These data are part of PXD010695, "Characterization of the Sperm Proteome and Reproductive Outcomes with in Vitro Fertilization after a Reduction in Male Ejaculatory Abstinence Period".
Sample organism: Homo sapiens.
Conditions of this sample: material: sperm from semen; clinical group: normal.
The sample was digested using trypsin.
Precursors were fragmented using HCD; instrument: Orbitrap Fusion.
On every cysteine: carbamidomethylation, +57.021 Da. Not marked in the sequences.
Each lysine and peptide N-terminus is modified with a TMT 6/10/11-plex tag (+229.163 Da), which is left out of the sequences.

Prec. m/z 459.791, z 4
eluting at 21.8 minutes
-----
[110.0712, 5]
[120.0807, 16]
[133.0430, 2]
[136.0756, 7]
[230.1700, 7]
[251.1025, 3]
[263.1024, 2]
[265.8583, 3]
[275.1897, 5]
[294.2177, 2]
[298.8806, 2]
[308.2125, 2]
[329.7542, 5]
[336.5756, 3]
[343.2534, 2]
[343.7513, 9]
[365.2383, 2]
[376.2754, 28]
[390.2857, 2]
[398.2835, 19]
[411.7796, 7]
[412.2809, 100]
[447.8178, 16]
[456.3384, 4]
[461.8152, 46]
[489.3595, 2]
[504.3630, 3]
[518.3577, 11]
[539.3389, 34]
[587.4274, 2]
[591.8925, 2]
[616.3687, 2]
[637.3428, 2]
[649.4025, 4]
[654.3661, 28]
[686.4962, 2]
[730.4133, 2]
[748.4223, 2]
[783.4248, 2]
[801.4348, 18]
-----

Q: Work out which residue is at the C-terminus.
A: That is lysine (K).

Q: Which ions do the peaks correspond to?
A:
110.0712,Imm-H
120.0807,Imm-F
136.0756,Imm-Y
230.1700,whole tag
263.1024,int(FN(+0.98))
275.1897,b3+++
294.2177,b1++
308.2125,b4+++
343.7513,b2++
376.2754,y1
412.2809,b3++
461.8152,b4++
518.3577,b5++
539.3389,y2
587.4274,b1
591.8925,b6++
637.3428,y3-NH3
649.4025,b7++
654.3661,y3
686.4962,b2
783.4248,y4-H2O
801.4348,y4

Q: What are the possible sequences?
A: KVHVIFN(+0.98)YK (0.99)

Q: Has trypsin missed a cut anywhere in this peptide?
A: missed=1; after K1.

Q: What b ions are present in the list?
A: b1, b2, b3, b4, b5, b6 and b7.

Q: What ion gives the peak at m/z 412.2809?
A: The ion b3++ gives the peak at m/z 412.2809; it corresponds to the first 3 residues (KVH), charge 2+.